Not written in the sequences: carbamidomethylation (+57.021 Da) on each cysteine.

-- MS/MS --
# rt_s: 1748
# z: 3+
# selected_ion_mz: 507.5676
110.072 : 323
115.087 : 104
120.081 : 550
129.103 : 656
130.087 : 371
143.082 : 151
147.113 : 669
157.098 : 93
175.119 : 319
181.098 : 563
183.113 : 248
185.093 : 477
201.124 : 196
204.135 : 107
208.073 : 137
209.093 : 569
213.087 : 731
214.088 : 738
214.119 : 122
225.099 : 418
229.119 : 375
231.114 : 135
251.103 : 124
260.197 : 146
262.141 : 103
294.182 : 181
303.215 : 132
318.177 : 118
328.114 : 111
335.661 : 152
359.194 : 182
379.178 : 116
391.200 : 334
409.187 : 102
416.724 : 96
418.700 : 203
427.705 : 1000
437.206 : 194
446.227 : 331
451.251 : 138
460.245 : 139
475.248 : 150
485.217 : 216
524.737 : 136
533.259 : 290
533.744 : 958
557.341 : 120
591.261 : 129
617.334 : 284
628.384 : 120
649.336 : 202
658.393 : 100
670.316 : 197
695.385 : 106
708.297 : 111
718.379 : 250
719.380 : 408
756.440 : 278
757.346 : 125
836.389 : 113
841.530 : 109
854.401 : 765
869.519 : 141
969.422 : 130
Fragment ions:
147.113,y1 +K
262.141,y2 +D
446.227,y4 +PS
533.259,y5 +S
670.316,y6 +H
335.661,y6++
757.346,y7 +S
379.178,y7++
854.401,y8 +P
427.705,y8++
969.422,y9 +D
485.217,y9++
533.744,y10++ +P
591.261,y11++ +D
129.103,y1-H2O
130.087,y1-NH3
836.389,y8-H2O
418.700,y8-H2O++
524.737,y10-H2O++
209.093,b2-H2O
437.206,b4-H2O
157.098,PS-CO internal
185.093,PS internal
201.124,LD-CO internal
213.087,DP internal
225.099,SH internal
229.119,LD internal
328.114,DPD internal
409.187,PSHS internal
110.072,imm(H)
Suggested sequence: EPLDPDPSHSPSDK
Probability correct: 0.99
Formula: C64H97N17O26 | Calculated monoisotopic mass: 1519.6791 Da | Taxon: Homo sapiens

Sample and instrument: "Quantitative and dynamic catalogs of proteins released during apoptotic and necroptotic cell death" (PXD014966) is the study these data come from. Sample from Homo sapiens. Sample details: time: 7 h; method: label-free. Protein cleavage by trypsin. Fragmented by HCD.